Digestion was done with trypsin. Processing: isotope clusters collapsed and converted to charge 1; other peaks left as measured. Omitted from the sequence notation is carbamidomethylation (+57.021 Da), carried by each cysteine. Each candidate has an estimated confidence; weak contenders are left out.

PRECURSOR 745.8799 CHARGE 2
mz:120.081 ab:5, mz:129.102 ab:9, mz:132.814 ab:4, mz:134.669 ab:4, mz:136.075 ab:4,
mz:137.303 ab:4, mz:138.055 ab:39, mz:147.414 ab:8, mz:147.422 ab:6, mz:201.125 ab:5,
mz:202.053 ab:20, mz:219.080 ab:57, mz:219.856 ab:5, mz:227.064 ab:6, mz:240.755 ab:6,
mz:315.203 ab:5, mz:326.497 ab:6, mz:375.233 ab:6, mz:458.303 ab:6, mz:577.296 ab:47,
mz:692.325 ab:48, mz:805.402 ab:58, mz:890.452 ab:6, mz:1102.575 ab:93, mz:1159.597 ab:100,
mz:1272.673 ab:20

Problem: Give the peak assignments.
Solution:
201.125  int(SI)
219.080  b2
375.233  y3
577.296  y5
692.325  y6
805.402  y7
1102.575  y10
1159.597  y11
1272.673  y12

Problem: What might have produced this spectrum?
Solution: AM[Oxidation]IGPSILN[Deamidated]SDLSR - 99%

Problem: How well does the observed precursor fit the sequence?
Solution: A theoretical m/z of 745.8796 puts the error at +0.4 ppm.

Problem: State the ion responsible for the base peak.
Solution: m/z 1159.597 represents y11, namely the last 11 residues (GPSILNSDLSR), charge 1+.

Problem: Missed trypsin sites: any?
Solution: No missed sites.